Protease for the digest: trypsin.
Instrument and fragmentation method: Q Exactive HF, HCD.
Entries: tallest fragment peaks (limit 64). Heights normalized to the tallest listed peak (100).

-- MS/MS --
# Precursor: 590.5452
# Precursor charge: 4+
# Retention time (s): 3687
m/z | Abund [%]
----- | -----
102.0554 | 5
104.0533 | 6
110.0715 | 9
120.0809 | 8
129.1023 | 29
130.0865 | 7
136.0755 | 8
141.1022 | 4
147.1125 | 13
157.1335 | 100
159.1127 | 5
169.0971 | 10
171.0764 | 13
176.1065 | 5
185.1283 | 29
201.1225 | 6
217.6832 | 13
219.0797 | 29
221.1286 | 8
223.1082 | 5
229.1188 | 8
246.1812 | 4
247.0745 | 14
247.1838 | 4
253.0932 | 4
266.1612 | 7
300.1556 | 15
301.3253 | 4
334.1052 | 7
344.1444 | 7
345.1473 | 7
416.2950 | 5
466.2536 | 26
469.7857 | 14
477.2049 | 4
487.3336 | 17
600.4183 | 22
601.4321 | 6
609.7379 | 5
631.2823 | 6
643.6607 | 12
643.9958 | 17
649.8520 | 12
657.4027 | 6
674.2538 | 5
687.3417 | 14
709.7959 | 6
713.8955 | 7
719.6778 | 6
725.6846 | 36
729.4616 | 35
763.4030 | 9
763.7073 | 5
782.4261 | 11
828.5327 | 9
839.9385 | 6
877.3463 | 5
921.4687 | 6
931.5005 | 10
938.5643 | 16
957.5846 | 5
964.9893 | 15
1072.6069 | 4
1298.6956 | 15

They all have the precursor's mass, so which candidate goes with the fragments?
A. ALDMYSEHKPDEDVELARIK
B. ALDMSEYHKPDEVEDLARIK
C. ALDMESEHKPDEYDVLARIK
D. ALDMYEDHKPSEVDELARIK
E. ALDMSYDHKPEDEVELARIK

Answer: E (ALDMSYDHKPEDEVELARIK).

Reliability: 99%
Annotation: 147.1125 is y1, 416.2950 is y3, 487.3336 is y4, 600.4183 is y5, 729.4616 is y6, 828.5327 is y7, 1072.6069 is y9, 1298.6956 is y11, 649.8520 is y11++, 713.8955 is y12++, 782.4261 is y13++, 839.9385 is y14++, 921.4687 is y15++, 964.9893 is y16++, 643.6607 is y16+++, 687.3417 is y17+++, 725.6846 is y18+++, 185.1283 is b2, 300.1556 is b3, 129.1023 is y1-H2O, 130.0865 is y1-NH3, 157.1335 is a2, 201.1225 is int LD-CO, 219.0797 is int MS, 229.1188 is int LD, 247.0745 is int DM, 253.0932 is int DH, 266.1612 is int HK, 334.1052 is int DMS, 344.1444 is int DEV, 102.0554 is E immonium, 104.0533 is M immonium, 110.0715 is H immonium, 136.0755 is Y immonium, 643.9958 is y16+++ M+1